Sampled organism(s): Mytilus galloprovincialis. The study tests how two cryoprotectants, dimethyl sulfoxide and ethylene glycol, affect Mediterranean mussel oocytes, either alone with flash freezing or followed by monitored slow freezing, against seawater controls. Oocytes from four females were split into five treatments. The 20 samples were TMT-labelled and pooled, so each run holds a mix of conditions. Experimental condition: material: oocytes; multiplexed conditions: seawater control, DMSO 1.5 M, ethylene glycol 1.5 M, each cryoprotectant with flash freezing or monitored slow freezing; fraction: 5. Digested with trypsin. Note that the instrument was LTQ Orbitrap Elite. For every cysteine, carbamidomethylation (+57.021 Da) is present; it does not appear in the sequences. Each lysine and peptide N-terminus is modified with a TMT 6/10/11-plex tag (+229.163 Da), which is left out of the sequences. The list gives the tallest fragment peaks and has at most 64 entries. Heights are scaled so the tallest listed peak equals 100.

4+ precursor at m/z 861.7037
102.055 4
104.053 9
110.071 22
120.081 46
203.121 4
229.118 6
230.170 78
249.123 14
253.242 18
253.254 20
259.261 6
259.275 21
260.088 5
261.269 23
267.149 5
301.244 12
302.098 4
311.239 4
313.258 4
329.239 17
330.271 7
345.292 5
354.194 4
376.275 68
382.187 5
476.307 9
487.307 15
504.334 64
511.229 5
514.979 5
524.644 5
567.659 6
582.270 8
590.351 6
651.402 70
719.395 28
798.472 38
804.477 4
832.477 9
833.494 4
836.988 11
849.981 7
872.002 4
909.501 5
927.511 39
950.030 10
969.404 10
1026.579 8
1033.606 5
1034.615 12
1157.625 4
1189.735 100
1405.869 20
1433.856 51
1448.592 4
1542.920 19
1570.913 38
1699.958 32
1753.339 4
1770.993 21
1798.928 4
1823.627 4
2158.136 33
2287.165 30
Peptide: VFNELKPFHEAQSGDEMVEFFQK, confident
Modifications: only the fixed ones | Matched intensity: 81% | Bond coverage: 19 of 22 | Source protein: Uncharacterized protein (MGAL_10B083541, A0A8B6H0J3) | Species: Mytilus galloprovincialis | Neutral mass: 3442.786 Da | Residues whose order the peaks leave open: P7-F8, S13-D15
Fragment annotation: 102.055 imm(E); 104.053 imm(M); 110.071 imm(H); 120.081 imm(F); 229.118 internal VE; 230.170 whole tag; 260.088 internal SGD; 301.244 a1; 302.098 internal GDE; 329.239 b1; 376.275 y1; 382.187 internal PFH; 476.307 b2; 487.307 y2-NH3; 504.334 y2; 511.229 internal PFHE; 582.270 internal PFHEA; 590.351 b3; 651.402 y3; 719.395 b4; 798.472 y4; 804.477 a5; 832.477 b5; 909.501 y5-H2O; 927.511 y5; 950.030 b12²⁺; 1026.579 y6; 1157.625 y7; 1189.735 b6; 1405.869 a8; 1433.856 b8; 1542.920 a9; 1570.913 b9; 1699.958 b10; 1770.993 b11; 2158.136 b15; 2287.165 b16